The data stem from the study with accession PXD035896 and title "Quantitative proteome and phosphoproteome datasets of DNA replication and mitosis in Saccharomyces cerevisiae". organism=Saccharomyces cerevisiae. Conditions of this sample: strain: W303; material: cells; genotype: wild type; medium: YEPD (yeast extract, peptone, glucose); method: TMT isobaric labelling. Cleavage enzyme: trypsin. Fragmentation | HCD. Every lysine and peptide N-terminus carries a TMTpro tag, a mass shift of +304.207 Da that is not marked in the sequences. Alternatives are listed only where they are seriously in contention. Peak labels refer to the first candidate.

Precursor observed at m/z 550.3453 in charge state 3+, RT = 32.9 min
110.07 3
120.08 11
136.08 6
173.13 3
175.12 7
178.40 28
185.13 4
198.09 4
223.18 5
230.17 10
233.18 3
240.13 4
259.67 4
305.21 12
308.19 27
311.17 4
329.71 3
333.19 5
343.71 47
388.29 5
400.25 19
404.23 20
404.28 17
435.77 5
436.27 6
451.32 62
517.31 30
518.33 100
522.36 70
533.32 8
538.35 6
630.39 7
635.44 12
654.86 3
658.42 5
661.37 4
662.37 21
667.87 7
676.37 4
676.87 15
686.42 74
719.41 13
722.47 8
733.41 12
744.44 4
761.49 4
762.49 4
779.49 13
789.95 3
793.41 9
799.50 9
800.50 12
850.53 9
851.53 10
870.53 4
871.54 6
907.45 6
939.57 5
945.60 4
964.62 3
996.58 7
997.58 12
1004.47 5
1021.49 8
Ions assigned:
185.13 AI internal
305.21 whole tag
404.28 b1
451.32 y1
518.33 b2
522.36 y2
635.44 y3
658.42 a4
686.42 b4
722.47 y4
761.49 y5-H2O
779.49 y5
799.50 b5
850.53 y6
870.53 b6
996.58 b8-H2O
Peptide candidates:
  VNPAIAGSLAK (confidence 99%)
Modified residues: only the fixed ones | Molecular formula: C62[13C]14H131N15[15N]4O20 | Theoretical neutral mass: 1648.0169 Da | Explained intensity: 48% | Backbone bonds with an ion: 9 of 10 | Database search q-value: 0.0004 | Organism: Saccharomyces cerevisiae | Measured neutral mass: 1648.014 Da | Order not fixed by the main ion series: P3-A4